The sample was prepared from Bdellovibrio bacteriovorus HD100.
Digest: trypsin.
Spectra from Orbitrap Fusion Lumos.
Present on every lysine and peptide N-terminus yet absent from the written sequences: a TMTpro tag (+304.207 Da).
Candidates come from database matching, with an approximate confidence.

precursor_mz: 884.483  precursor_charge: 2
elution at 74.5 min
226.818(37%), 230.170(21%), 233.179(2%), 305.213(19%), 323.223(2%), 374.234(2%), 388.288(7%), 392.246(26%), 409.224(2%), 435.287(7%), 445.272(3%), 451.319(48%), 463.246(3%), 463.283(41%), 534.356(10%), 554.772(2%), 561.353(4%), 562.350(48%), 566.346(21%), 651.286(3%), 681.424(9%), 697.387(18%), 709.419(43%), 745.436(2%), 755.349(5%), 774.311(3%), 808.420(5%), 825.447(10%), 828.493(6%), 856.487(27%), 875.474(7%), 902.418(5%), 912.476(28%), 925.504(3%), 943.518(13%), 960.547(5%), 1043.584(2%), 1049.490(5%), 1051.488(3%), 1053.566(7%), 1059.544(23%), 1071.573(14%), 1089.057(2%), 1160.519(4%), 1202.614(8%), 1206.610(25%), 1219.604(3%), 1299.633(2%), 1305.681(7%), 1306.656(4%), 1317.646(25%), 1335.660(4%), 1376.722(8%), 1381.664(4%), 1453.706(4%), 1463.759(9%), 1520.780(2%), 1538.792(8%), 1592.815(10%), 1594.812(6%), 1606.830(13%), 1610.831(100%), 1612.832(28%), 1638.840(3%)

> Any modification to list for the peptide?
No modifications to list.

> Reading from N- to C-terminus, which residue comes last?
Lysine (K)

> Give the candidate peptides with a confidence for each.
SAVFFSQMDK
Conf.: secure
Alternatives: n/a

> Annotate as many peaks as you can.
451.319 -> y1 +K, 566.346 -> y2 +D, 697.387 -> y3 +M, 825.447 -> y4 +Q, 912.476 -> y5 +S, 1059.544 -> y6 +F, 1206.610 -> y7 +F, 1305.681 -> y8 +V, 1376.722 -> y9 +A, 392.246 -> b1 +S, 463.283 -> b2 +A, 562.350 -> b3 +V, 709.419 -> b4 +F, 856.487 -> b5 +F, 943.518 -> b6 +S, 1071.573 -> b7 +Q, 1202.614 -> b8 +M, 1317.646 -> b9 +D, 808.420 -> y4-NH3, 445.272 -> b2-H2O, 925.504 -> b6-H2O, 1053.566 -> b7-H2O, 1299.633 -> b9-H2O, 435.287 -> a2, 534.356 -> a3, 681.424 -> a4, 828.493 -> a5, 1043.584 -> a7, 875.474 -> precursor-H2O^2, 305.213 -> tag ion

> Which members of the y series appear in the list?
y1, y2, y3, y4, y5, y6, y7, y8 and y9.

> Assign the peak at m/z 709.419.
Peak m/z 709.419 -> b4: the first 4 residues (SAVF), charge 1+.

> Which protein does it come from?
Uncharacterized protein (Bd0496, Q6MQH1), residues 59 to 68.